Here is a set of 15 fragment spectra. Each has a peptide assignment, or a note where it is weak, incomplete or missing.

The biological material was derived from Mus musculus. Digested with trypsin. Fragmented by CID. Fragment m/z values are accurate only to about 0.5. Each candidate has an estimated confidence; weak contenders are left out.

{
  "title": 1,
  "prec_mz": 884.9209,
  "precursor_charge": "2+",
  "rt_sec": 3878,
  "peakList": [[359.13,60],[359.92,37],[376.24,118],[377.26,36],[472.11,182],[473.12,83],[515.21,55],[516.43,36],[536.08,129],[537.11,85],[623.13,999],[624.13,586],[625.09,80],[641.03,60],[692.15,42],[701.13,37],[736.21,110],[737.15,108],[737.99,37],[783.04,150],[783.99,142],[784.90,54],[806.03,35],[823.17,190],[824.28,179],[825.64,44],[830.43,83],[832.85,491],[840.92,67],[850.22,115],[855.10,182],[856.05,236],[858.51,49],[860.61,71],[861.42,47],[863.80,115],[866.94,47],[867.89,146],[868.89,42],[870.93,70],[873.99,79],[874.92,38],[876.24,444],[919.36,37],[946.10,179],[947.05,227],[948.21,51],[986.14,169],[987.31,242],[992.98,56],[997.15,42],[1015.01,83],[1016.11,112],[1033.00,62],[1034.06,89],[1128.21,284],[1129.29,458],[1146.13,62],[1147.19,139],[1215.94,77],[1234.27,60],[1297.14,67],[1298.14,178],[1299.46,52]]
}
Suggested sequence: [+229.1629]-EIC[+47.9847]C[+57.0215]YSISC[+57.0215]K[+229.1629] (fairly confident, 90%)
Ions assigned: 623.13 y3 or b3, 1129.29 y7-NH3 or b7-NH3, 1128.21 b7-H2O or y7-H2O, 823.17 y5, 472.11 b2, 946.10 b5, 986.14 y6, 783.04 b4, 536.08 y2, 376.24 y1, 736.21 y4, 377.26 y1+i

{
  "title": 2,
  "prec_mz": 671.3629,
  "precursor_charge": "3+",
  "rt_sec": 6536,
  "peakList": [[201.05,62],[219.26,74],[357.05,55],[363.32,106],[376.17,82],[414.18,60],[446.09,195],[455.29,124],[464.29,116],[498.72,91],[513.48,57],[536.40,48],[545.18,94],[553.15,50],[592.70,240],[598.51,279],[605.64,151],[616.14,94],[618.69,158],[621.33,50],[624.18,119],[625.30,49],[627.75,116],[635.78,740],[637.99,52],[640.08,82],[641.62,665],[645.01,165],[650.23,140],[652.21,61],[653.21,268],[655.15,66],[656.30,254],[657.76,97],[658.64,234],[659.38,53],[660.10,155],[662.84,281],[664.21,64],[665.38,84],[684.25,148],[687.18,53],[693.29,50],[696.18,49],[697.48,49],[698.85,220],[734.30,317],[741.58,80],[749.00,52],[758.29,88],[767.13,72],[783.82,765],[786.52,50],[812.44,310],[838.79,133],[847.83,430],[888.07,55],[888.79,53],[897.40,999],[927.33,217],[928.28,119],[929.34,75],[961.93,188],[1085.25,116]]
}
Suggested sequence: [+229.1629]-LAPITSDPTEAAAVGAVEA (fairly confident, 90%)
Ions assigned: 897.40 b17²⁺, 783.82 b14²⁺, 847.83 b16²⁺, 734.30 b13²⁺, 812.44 b6 or b15²⁺, 698.85 b12²⁺, 927.33 b7, 446.09 y5, 961.93 b18²⁺, 618.69 b10-H2O²⁺, 624.18 b4, 928.28 b7+i, 1085.25 y12, 627.75 b10²⁺, 363.32 b5²⁺, 545.18 y6, 616.14 y7, 758.29 y9, 665.38 precursor-H2O³⁺, 201.05 y2-H2O, 414.18 b2, 687.18 y8, 625.30 b4+i

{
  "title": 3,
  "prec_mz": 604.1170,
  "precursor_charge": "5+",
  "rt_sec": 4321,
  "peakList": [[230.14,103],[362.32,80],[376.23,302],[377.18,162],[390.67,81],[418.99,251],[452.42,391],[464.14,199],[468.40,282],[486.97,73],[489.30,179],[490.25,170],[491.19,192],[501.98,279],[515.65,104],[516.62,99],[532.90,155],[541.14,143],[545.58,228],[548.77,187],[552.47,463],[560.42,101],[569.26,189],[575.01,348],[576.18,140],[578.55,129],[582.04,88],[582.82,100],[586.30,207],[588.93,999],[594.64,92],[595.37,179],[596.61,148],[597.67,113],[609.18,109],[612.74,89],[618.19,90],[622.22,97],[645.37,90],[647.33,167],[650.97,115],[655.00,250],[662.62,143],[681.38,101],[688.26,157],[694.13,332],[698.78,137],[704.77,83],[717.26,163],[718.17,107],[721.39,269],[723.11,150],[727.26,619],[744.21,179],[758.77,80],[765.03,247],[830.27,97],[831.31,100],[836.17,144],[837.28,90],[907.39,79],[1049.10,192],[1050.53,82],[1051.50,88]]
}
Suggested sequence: [+229.1629]-ENSYIVEDIC[+57.0215]SGSDLTVINSGRK[+229.1629] as its M+2 isotope (confident, 99%)
Ions assigned: 727.26 y18³⁺, 552.47 y8²⁺, 452.42 y6²⁺, 575.01 y14³⁺, 694.13 y17³⁺, 376.23 y1, 501.98 y7²⁺, 560.42 b3, 907.39 a6

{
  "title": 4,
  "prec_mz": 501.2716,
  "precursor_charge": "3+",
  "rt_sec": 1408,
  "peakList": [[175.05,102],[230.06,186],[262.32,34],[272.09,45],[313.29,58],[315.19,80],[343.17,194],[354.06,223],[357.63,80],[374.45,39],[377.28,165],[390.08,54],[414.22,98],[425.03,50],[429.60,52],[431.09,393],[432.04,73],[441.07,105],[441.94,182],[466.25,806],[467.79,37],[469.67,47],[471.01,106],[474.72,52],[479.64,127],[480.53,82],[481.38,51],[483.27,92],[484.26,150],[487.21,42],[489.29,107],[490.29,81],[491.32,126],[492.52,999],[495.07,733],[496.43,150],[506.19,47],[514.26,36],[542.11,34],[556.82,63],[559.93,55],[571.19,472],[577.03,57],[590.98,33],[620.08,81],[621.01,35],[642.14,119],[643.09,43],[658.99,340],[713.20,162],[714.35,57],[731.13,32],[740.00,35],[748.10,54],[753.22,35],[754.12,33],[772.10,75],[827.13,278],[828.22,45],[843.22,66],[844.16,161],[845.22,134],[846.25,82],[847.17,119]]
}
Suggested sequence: [+229.1629]-LAGPGQQETSQR as its M+1 isotope (confident, 99%)
Ions assigned: 495.07 precursor-H2O³⁺, 343.17 b1, 377.28 b6²⁺, 491.32 y4, 441.07 b7²⁺, 175.05 y1, 414.22 b2, 620.08 y5, 315.19 a1, 390.08 y3, 621.01 y5+i

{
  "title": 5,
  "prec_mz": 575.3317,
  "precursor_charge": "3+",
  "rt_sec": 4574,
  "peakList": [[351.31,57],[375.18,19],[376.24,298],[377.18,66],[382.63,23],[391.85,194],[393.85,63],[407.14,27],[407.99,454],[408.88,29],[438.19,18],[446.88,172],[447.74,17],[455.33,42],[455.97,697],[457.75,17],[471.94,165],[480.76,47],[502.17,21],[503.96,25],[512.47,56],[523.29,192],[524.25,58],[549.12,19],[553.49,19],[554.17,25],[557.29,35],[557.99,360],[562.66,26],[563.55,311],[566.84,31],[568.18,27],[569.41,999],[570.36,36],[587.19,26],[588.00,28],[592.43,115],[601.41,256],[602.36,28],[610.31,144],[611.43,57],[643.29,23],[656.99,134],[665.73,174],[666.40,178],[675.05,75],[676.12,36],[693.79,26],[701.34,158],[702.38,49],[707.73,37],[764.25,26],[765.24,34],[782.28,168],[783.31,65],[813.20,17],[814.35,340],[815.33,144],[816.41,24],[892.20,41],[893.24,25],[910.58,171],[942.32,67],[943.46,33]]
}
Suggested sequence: [+229.1629]-VVC[+57.0215]LIQN[+0.9840]GSFK[+229.1629] (fairly confident, 95%)
Ions assigned: 455.97 y6²⁺, 407.99 b5²⁺, 557.99 b8²⁺, 814.35 b5, 376.24 y1, 601.41 b9²⁺, 391.85 y5²⁺, 523.29 y2, 665.73 b10-H2O²⁺, 446.88 y6-H2O²⁺, 910.58 y6, 782.28 y5, 471.94 b6²⁺, 701.34 b4, 815.33 b5+i, 610.31 y3, 592.43 b9-H2O²⁺ or y3-H2O, 377.18 y1+i, 783.31 y5+i, 524.25 y2+i, 611.43 y3+i, 512.47 y7²⁺, 702.38 b4+i

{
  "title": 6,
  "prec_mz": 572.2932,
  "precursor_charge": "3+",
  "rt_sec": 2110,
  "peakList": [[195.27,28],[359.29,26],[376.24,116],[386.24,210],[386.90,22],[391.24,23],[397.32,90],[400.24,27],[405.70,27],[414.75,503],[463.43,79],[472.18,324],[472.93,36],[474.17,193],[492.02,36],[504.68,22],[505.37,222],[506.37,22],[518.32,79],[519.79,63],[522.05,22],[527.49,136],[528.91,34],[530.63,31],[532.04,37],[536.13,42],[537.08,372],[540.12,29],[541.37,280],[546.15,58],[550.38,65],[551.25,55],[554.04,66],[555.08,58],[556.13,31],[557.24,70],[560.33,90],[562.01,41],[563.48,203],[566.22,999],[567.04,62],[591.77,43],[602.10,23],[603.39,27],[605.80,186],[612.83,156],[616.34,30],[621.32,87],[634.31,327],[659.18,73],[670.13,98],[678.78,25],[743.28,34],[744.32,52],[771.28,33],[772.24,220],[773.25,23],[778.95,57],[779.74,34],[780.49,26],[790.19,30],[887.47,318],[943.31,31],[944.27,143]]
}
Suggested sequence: [+229.1629]-EDQGLN[+0.9840]GHEEK[+229.1629] (confident, 99%)
Ions assigned: 566.22 precursor-H2O³⁺, 414.75 y5²⁺ or y9³⁺, 634.31 y3, 472.18 y6²⁺, 887.47 b6, 541.37 b8²⁺, 505.37 y2, 772.24 b5, 386.24 y4²⁺, 474.17 b2, 605.80 b9²⁺, 944.27 b7, 376.24 y1, 670.13 b10²⁺ or y10-H2O²⁺, 621.32 y9²⁺, 659.18 b4, 557.24 y8²⁺, 528.91 y7²⁺, 771.28 y4, 943.31 y6, 616.34 y3-H2O, 678.78 y10²⁺, 773.25 b5+i, 602.10 b3, 506.37 y2+i

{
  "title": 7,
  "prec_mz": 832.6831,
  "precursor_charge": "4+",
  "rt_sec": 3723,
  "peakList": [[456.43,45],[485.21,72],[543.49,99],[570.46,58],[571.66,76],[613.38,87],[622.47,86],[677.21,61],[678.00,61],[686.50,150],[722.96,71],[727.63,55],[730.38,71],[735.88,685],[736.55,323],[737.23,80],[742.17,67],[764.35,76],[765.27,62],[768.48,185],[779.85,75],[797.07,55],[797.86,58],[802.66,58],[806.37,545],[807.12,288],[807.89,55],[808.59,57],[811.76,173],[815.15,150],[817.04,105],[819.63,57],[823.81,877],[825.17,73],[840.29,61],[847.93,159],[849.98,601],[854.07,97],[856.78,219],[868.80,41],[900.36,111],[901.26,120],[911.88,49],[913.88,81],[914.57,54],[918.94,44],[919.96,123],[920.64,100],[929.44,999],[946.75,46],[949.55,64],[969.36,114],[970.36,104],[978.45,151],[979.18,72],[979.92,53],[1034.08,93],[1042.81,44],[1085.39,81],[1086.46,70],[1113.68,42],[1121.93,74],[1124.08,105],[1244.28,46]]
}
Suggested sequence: [+229.1629]-LLTPNPGYGTQVGTSPAPTTPTEEEDLRR as its M+1 isotope (fairly confident, 90%)
Ions assigned: 929.44 y17²⁺, 735.88 b12²⁺, 849.98 y15²⁺, 806.37 y14²⁺, 768.48 b5, 978.45 y18²⁺, 686.50 b11²⁺, 815.15 b14²⁺, 919.96 y17-H2O²⁺, 900.36 y16²⁺, 543.49 b8²⁺, 854.07 y24³⁺, 622.47 b10²⁺, 456.43 b2, 1042.81 y19²⁺

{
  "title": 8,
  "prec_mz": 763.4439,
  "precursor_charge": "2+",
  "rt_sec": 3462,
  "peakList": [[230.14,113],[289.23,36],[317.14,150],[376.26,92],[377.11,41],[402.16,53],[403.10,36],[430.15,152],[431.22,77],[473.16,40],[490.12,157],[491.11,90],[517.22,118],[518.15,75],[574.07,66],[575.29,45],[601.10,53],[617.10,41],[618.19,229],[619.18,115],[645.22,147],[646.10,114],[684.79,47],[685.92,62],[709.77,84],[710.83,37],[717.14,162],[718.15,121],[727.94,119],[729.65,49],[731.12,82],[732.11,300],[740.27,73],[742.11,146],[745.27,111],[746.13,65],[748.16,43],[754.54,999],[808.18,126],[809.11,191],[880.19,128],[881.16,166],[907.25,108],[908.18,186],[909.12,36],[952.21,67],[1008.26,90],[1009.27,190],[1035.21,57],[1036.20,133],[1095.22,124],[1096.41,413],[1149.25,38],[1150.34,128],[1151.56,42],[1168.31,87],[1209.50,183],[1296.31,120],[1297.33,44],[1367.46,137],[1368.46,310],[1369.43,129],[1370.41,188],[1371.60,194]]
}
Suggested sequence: [+229.1629]-SISGAYVQNK[+229.1629] as its M+1 isotope (confident, 99%)
Ions assigned: 618.19 y3, 717.14 y4, 490.12 y2, 430.15 b2, 317.14 b1, 645.22 b5, 880.19 y5, 808.18 b6, 1095.22 y8, 517.22 b3, 619.18 y3+i, 907.25 b7, 376.26 y1, 1008.26 y7, 574.07 b4, 1035.21 b8, 402.16 a2, 601.10 y3-NH3, 473.16 y2-NH3, 1149.25 b9

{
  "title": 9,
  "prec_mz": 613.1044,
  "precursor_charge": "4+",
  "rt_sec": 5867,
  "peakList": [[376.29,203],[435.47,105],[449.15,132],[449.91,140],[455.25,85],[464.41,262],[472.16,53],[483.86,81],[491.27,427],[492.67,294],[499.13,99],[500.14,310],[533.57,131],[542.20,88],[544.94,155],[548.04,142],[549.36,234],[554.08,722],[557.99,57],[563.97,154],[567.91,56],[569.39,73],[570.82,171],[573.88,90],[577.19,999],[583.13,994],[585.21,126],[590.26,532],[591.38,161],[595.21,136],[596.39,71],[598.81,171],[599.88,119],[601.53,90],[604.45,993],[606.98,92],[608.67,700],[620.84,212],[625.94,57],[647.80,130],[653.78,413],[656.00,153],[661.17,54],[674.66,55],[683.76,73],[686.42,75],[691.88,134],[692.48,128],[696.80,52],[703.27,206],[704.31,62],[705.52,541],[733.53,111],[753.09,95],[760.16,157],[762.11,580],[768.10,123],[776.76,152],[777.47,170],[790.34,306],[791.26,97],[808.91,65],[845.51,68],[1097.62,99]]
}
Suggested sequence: [+229.1629]-VW[+31.9898]NVHSVLNVLHSLVDK[+229.1629] (fairly confident, 85%); or another sequence or form (doubtful, 15%)
Ions assigned: 583.13 b13³⁺, 554.08 b12³⁺, 608.67 precursor-H2O⁴⁺, 762.11 b11²⁺, 705.52 b10²⁺, 590.26 y3, 491.27 y2, 653.78 b15³⁺, 790.34 y5, 492.67 b6²⁺, 464.41 y6²⁺, 620.84 b14³⁺, 703.27 y4, 376.29 y1, 598.81 b8²⁺, 591.38 y3+i, 760.16 b4, 656.00 b9²⁺, 776.76 y12²⁺, 449.15 b5²⁺, 733.53 y11²⁺, 791.26 y5+i, 542.20 b7²⁺, 683.76 y10²⁺, 845.51 y13²⁺, 704.31 y4+i, 661.17 b3

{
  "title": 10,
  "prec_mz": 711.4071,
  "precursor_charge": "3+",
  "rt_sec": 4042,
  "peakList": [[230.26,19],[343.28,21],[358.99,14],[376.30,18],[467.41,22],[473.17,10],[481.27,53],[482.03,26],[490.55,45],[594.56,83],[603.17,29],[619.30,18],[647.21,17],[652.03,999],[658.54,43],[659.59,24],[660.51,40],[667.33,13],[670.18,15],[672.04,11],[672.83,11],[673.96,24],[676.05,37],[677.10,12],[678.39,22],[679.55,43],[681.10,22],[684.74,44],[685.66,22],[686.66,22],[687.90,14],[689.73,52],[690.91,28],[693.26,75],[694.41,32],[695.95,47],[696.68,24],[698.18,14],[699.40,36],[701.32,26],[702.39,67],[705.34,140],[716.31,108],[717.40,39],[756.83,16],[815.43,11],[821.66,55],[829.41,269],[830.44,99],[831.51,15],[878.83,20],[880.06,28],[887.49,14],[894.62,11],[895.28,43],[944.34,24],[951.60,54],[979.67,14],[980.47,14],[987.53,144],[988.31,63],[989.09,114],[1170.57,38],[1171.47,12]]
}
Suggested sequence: [+229.1629]-LC[+57.0215]TK[+229.1629]PEDLPENK[+229.1629] as its M+1 isotope (confident, 99%)
Ions assigned: 652.03 b7²⁺, 829.41 y5, 705.34 precursor-H2O³⁺, 716.31 y4, 830.44 y5+i, 594.56 b6²⁺, 821.66 b10²⁺, 481.27 b4²⁺, 717.40 y4+i, 1170.57 y8, 343.28 b1, 1171.47 y8+i

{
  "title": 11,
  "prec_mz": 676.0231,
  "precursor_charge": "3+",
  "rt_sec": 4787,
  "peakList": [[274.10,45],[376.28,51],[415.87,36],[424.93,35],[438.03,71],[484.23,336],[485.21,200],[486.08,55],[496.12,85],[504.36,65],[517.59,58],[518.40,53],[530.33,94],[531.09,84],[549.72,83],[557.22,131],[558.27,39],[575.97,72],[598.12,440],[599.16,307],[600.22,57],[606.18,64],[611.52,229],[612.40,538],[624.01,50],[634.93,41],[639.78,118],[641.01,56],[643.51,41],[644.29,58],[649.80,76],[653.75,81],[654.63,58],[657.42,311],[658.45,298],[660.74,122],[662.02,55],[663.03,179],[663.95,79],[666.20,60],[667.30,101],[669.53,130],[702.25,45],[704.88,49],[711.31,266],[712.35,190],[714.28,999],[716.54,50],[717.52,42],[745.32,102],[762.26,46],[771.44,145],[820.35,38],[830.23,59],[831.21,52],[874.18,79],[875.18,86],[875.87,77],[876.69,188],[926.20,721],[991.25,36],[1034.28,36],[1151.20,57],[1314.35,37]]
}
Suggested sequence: [+229.1629]-TILTGDC[+57.0215]C[+57.0215]YINPLVR as its M+2 isotope (leaning, 80%); or [+229.1629]-TILTGDC[+57.0215]C[+57.0215]YIN[+0.9840]PLVR as its M+1 isotope (doubtful, 20%)
The extra dalton could be deamidation or an isotope peak.
Ions assigned (first sequence): 714.28 b10²⁺, 598.12 y5 or y9²⁺, 484.23 y4, 657.42 b9²⁺, 711.31 y6, 557.22 b3, 669.53 precursor-H2O³⁺, 496.12 b7²⁺, 875.87 b13²⁺, 830.23 b6, 517.59 y8²⁺, 704.88 b10-H2O²⁺, 274.10 y2, 558.27 b3+i

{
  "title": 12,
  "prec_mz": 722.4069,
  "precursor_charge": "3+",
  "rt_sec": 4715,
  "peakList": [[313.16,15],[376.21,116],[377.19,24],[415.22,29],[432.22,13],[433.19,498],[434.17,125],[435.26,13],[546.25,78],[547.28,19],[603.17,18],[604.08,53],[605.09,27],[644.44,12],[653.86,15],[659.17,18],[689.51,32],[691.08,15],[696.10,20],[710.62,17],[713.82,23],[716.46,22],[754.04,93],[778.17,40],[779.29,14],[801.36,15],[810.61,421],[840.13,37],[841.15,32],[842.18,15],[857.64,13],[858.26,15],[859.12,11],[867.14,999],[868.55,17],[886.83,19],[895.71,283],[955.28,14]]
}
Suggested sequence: [+229.1629]-TSSVSSPSSGSLAELLGK[+229.1629] (fairly confident, 90%)
Ions assigned: 867.14 b16²⁺, 433.19 y2, 810.61 b15²⁺, 895.71 b17²⁺, 434.17 y2+i, 376.21 y1, 754.04 b14²⁺, 546.25 y3, 604.08 b4, 778.17 b6, 689.51 b13²⁺, 415.22 y2-H2O, 605.09 b4+i, 377.19 y1+i, 716.46 precursor-H2O³⁺, 547.28 y3+i, 779.29 b6+i

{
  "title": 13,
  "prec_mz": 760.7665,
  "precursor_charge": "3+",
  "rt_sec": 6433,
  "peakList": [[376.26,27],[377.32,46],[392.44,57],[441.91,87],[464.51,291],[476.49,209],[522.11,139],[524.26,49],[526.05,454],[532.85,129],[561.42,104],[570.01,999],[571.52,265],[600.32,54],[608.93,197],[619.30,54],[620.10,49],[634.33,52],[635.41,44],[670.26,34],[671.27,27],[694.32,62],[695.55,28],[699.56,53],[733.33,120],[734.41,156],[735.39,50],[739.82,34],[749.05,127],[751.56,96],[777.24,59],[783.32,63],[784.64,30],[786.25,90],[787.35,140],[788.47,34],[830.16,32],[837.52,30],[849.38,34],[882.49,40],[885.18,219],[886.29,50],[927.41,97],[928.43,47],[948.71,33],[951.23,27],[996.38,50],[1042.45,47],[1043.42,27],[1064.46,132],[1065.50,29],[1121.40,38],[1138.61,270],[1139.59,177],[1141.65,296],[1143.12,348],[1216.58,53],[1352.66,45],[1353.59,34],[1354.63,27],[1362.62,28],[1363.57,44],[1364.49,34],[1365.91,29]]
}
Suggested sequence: [+229.1629]-NNVLIVC[+57.0215]VPNPPLDEK[+229.1629] as its M+1 isotope (confident, 99%)
Ions assigned: 570.01 y8²⁺, 1141.65 b8, 464.51 y6²⁺, 1138.61 y8, 571.52 b8²⁺, 1139.59 y8+i, 749.05 y11²⁺, 733.33 y4, 927.41 y6, 441.91 b6²⁺, 783.32 b5, 619.30 y9²⁺, 699.56 y10²⁺, 928.43 y6+i, 1042.45 b7, 1352.66 b10, 882.49 b6, 1353.59 b10+i, 670.26 b4, 1043.42 b7+i, 376.26 y1

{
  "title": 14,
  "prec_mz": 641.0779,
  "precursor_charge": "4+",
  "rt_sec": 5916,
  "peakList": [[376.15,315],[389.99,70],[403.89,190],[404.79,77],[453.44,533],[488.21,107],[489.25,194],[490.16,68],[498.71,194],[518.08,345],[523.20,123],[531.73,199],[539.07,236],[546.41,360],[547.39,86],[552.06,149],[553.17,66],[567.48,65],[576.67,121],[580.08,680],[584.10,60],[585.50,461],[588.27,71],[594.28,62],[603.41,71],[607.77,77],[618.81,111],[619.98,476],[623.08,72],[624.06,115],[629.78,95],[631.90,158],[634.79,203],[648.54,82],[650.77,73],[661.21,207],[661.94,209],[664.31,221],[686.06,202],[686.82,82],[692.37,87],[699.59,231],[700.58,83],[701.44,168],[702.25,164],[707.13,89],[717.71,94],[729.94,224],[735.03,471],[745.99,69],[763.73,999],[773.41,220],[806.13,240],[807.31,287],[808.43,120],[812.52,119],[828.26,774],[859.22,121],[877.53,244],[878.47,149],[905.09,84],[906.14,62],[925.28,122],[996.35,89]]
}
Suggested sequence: [+229.1629]-FLC[+57.0215]GVVEGFYGRPWVMEQR as its M+2 isotope (confident, 99%)
Ions assigned: 763.73 y12²⁺, 828.26 y13²⁺, 580.08 y9²⁺, 453.44 b6²⁺, 619.98 b9²⁺, 735.03 y11²⁺, 585.50 y14³⁺, 877.53 y14²⁺ or a6, 729.94 b11²⁺, 661.21 y10²⁺, 701.44 b10²⁺

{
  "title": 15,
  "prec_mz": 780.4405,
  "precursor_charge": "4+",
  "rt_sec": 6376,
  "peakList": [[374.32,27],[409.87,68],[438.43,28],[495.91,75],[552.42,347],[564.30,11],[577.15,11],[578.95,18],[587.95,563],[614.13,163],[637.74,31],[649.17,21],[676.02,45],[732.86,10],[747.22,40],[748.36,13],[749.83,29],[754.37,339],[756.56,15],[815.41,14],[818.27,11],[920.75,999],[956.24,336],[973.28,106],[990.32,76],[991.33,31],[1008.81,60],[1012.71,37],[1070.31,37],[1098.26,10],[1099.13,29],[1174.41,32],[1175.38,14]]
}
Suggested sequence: [+229.1629]-LAYVAAGDLAPINAFIGGLAAQEVM[+57.0215]K[+229.1629] (tentative, 40%); or another sequence or form (tentative, 60%)
Ions assigned: 587.95 y8²⁺ or b10²⁺, 990.32 b8, 747.22 b5, 1174.41 b10, 749.83 b13²⁺, 748.36 b5+i, 818.27 b6, 577.15 b3